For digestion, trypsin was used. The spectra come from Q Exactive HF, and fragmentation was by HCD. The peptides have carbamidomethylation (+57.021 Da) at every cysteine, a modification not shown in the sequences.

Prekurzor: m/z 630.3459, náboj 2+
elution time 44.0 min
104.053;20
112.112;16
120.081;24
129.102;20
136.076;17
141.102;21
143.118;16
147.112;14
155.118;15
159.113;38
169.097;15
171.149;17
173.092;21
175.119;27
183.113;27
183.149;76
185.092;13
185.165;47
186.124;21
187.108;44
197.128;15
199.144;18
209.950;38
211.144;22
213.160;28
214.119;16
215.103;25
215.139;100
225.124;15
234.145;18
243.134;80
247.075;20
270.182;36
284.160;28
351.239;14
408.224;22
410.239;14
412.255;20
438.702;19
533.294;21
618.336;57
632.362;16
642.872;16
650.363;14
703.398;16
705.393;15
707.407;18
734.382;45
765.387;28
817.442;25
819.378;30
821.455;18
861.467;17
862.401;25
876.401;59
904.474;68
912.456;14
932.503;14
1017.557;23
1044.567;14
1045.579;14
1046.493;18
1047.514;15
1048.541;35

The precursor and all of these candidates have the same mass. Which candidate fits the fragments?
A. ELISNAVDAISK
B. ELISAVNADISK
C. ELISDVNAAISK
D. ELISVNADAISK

A
b and y ions that find a matching peak: 9 for A, 7 for B, 6 for C and 7 for D.

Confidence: 99%
Peak identities: 129.102 is y1-H2O+, 147.112 is y1+, 215.139 is a2+, 225.124 is b2-H2O+, 234.145 is y2+, 243.134 is b2+, 533.294 is y5+, 632.362 is y6+, 703.398 is y7+, 817.442 is y8+, 904.474 is y9+, 1017.557 is y10+